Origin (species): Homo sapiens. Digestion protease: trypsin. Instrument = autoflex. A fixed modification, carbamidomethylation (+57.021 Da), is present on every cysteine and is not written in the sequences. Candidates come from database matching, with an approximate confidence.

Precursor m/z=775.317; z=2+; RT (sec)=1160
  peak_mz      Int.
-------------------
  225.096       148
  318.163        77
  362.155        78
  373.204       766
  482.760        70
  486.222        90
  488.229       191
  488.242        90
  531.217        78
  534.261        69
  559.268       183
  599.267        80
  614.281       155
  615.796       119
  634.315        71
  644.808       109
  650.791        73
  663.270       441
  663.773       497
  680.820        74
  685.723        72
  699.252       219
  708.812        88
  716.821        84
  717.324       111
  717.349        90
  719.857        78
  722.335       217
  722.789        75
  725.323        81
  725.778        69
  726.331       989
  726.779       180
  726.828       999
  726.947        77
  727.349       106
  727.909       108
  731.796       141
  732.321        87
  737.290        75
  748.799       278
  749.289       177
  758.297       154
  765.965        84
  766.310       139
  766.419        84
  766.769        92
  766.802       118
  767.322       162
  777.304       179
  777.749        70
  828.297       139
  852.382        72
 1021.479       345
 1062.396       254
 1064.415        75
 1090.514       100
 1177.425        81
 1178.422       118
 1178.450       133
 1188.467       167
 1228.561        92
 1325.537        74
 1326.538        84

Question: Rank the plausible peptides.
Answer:
1. SHHS[+79.9663]GLEYADPEK - very strong

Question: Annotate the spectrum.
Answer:
225.096 b2
362.155 b3
373.204 y3
488.229 y4
559.268 y5
614.281 y11-H3PO4^2
663.270 y11^2
663.773 y11^2 M+1
699.252 b6
722.335 y6
722.789 y12-H2O^2
726.331 precursor-H3PO4^2
726.828 precursor-H3PO4^2 M+1
731.796 y12^2
766.310 precursor-H2O^2
766.802 precursor-NH3^2
828.297 b7
1021.479 y9
1062.396 b9
1090.514 y10-H3PO4
1177.425 b10
1178.422 b10 M+1
1188.467 y10
1325.537 y11
1326.538 y11 M+1

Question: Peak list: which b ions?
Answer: b2, b3, b6, b7, b9 and b10.

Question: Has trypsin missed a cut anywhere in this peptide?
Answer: There are none.

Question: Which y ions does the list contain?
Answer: y3, y4, y5, y6, y9, y10, y11 and y12.